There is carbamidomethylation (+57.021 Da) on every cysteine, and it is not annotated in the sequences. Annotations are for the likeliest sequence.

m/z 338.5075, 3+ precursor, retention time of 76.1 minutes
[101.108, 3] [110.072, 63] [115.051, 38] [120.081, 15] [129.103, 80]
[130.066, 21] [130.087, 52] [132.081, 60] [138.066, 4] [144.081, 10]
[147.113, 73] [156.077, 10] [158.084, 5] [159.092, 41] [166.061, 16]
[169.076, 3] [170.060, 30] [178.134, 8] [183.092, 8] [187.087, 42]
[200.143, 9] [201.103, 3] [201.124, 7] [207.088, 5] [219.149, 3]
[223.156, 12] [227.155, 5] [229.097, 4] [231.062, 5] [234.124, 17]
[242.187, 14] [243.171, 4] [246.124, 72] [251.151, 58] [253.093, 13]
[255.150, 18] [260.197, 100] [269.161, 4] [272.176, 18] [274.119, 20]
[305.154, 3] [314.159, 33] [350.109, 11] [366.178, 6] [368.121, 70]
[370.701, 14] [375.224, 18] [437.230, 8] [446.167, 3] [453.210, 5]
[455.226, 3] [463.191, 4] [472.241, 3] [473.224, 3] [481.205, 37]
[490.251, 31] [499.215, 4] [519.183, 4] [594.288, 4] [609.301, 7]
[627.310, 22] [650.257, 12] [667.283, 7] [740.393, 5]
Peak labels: 101.108 [imm. K], 110.072 [imm. H], 129.103 [y1-H2O], 130.087 [y1-NH3], 147.113 [y1], 159.092 [imm. W], 223.156 [LH-CO internal], 231.062 [N(deam)D internal], 242.187 [y2-H2O], 243.171 [y2-NH3], 246.124 [a2], 251.151 [LH internal], 253.093 [HN(deam) internal], 260.197 [y2], 274.119 [b2], 305.154 [y5-H2O++], 314.159 [y5++], 366.178 [LHN(deam) internal], 368.121 [HN(deam)D internal], 370.701 [y6++], 375.224 [y3], 437.230 [WLH internal], 455.226 [y7-NH3++], 472.241 [y4-H2O], 473.224 [y4-NH3], 481.205 [LHN(deam)D internal], 490.251 [y4], 609.301 [y5-H2O], 627.310 [y5], 740.393 [y6]
Candidate peptides:
* SWLHN(deam)DLK - very high, 99%
Modified residues: deamidation on N5
Calculated monoisotopic mass: 1012.4978 Da
Matched intensity: 68%
Bond coverage: 6 of 7
Protein: NADH-ubiquinone oxidoreductase 75 kDa subunit, mitochondrial (NDUFS1, P28331)
Protein positions: 421-428
Organism: Homo sapiens
Measured neutral mass: 1012.501 Da
Order not shown by the fragments: S1-W2

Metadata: The sample was obtained from Homo sapiens. Sample conditions: method: Q Exactive, LC-MS/MS. The proteins had been digested by trypsin. Tandem mass spectra were obtained by HCD.